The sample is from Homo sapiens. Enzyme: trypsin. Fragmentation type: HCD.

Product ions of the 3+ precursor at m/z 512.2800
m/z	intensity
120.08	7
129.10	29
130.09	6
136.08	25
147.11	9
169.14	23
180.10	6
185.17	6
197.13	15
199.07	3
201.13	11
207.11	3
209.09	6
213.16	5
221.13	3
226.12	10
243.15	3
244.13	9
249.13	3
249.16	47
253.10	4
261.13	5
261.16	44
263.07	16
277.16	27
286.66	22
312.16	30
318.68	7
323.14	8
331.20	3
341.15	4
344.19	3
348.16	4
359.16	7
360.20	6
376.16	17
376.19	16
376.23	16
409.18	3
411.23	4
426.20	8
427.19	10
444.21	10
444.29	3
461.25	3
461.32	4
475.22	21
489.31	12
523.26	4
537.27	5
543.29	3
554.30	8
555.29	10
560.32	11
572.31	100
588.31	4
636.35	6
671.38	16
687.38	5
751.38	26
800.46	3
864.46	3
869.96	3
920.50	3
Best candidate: YIVLM(+15.99)DIVPVDNK
Est. probability: 99%
Also possible: none in contention
Mods: oxidation on M5
Elemental formula: C70H115N15O21S
Theoretical neutral mass: 1533.8113 Da
Intensity explained: 78%
Backbone bonds with an ion: 10 of 12
Taxon: Homo sapiens
Labelled peaks:
129.10: y1-H2O
130.09: y1-NH3
136.08: Y immonium
147.11: y1
169.14: VP-CO internal
185.17: IV-CO internal
197.13: VP internal
213.16: IV internal
243.15: y2-H2O
244.13: y2-NH3
249.16: a2
261.13: LM(+15.99) internal
261.16: y2
263.07: M(+15.99)D internal
277.16: b2
286.66: y5++
312.16: PVD internal
359.16: y3-NH3
360.20: VLM(+15.99) internal
376.16: LM(+15.99)D internal
376.19: y3
376.23: b3
411.23: VPVD internal
426.20: PVDN internal
461.32: a4
489.31: b4
554.30: y5-H2O
555.29: y5-NH3
572.31: y5
636.35: b5
671.38: y6
687.38: b6-CH4SO
751.38: b6
864.46: b7